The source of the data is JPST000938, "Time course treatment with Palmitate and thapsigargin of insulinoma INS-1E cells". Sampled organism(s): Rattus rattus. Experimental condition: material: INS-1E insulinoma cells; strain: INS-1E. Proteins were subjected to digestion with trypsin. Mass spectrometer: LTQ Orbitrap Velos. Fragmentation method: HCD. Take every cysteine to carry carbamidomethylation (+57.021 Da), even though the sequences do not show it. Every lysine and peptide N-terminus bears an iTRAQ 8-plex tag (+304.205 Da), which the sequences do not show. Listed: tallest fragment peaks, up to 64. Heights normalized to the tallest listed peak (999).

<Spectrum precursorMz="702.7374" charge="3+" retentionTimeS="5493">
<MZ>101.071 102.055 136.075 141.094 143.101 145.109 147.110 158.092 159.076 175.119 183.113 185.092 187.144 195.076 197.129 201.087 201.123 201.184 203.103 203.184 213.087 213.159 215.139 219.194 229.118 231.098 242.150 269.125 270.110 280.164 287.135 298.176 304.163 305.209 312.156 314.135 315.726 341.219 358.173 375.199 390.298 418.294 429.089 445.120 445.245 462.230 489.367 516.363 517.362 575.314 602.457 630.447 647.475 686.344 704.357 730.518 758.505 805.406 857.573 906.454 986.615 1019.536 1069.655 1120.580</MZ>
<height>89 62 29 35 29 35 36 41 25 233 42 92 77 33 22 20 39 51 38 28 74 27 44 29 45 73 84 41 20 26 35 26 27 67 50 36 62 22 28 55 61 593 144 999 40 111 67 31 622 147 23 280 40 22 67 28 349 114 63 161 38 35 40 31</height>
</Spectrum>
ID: LVLQVETLTTELSAER (confidence 99%)
Modifications: only the fixed ones
Elemental formula: C85[13C]7H160N23[15N]O31
Precursor mass error: +0.8 ppm
Cleavages seen: 15 of 15
Neutral mass: 2105.190 Da
Order not shown by the fragments: none
Interpreted peaks: 101.071 [imm. Q] | 102.055 [imm. E] | 158.092 [y1-NH3] | 159.076 [SA internal] | 175.119 [y1] | 183.113 [LS-H2O internal] | 185.092 [TT-H2O internal] | 187.144 [TL-CO internal] | 197.129 [TL-H2O internal] | 201.087 [AE internal] | 201.123 [LS internal] | 203.103 [TT internal] | 213.087 [ET-H2O internal] | 213.159 [VL internal] | 215.139 [TL internal] | 229.118 [VE internal] | 231.098 [ET internal] | 242.150 [LQ internal] | 287.135 [y2-NH3] | 304.163 [y2] | 305.209 [whole tag] | 341.219 [VLQ internal] | 358.173 [y3-NH3] | 375.199 [y3] | 390.298 [a1] | 418.294 [b1] | 462.230 [y4] | 489.367 [a2] | 517.362 [b2] | 575.314 [y5] | 602.457 [a3] | 630.447 [b3] | 686.344 [y6-H2O] | 704.357 [y6] | 730.518 [a4] | 758.505 [b4] | 805.406 [y7] | 857.573 [b5] | 906.454 [y8] | 986.615 [b6] | 1019.536 [y9] | 1069.655 [b7-H2O] | 1120.580 [y10]